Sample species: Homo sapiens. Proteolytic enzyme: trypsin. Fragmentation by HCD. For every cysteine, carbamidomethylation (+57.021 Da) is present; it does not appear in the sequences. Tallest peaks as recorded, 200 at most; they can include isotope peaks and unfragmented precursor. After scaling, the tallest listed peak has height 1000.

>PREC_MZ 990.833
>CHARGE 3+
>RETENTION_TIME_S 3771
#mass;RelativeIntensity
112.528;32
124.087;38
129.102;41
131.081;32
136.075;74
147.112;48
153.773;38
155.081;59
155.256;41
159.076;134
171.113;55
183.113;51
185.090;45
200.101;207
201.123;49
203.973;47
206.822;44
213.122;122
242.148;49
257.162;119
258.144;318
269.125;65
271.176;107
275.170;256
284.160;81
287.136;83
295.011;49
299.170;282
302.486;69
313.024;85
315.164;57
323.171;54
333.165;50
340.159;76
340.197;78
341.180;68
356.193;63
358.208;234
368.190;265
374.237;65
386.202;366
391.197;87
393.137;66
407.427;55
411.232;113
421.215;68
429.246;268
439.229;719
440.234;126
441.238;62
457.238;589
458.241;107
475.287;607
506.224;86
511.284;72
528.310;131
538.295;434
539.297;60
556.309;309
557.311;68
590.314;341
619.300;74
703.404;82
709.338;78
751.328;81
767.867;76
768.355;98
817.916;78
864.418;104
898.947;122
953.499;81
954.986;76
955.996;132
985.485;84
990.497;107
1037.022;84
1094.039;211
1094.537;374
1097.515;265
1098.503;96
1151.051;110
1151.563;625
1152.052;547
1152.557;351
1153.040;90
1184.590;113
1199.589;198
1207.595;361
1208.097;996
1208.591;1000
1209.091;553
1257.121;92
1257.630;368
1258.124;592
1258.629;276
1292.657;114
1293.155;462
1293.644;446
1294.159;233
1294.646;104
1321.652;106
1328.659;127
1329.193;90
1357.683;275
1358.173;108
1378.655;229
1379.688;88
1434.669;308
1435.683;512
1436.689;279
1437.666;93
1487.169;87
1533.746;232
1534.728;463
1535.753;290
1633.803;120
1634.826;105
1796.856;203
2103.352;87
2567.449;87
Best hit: TGVGAAVIDNYLYVVGGHSGSSYLN[+0.9840]TVQK
Confidence: very strong
Modified residues: deamidation on N25
Calculated mass: 2969.4771 Da
Bond coverage: 23 of 28
Measured neutral mass: 2969.477 Da
Order taken from the database: T1-G2, Y11-L12, S19-S21, S22-Y23
Explained peaks: 147.11 is y1 | 275.17 is y2 | 374.24 is y3 | 475.29 is y4 | 590.31 is y5 | 703.40 is y6 | 953.50 is y8 | 1184.59 is y11 | 1321.65 is y12 | 1378.66 is y13 | 1435.68 is y14 | 1534.73 is y15 | 767.87 is y15 2+ | 1633.80 is y16 | 1796.86 is y17 | 898.95 is y17 2+ | 1037.02 is y19 2+ | 1094.04 is y20 2+ | 1151.56 is y21 2+ | 1208.10 is y22 2+ | 1257.63 is y23 2+ | 1293.16 is y24 2+ | 1328.66 is y25 2+ | 159.08 is b2 | 258.14 is b3 | 315.16 is b4 | 386.20 is b5 | 457.24 is b6 | 556.31 is b7 | 129.10 is y1-H2O | 257.16 is y2-H2O | 709.34 is y14-H2O 2+ | 1199.59 is y22-NH3 2+ | 368.19 is b5-H2O | 439.23 is b6-H2O | 538.30 is b7-H2O | 131.08 is a2 | 358.21 is a5 | 429.25 is a6 | 528.31 is a7 | 171.11 is int AV | 183.11 is int TV-H2O | 200.10 is int GAA | 201.12 is int TV | 242.15 is int AAV | 299.17 is int VGAA | 391.20 is int NYL | 393.14 is int DNY | 506.22 is int IDNY | 136.08 is Imm-Y | 440.23 is b6-H2O iso1 | 441.24 is b6-H2O iso2 | 458.24 is b6 iso1 | 539.30 is b7-H2O iso1 | 557.31 is b7 iso1 | 1094.54 is y20 2+ iso1 | 1208.59 is y22 2+ iso1 | 1209.09 is y22 2+ iso2 | 1258.12 is y23 2+ iso1 | 1258.63 is y23 2+ iso2 | 1436.69 is y14 iso1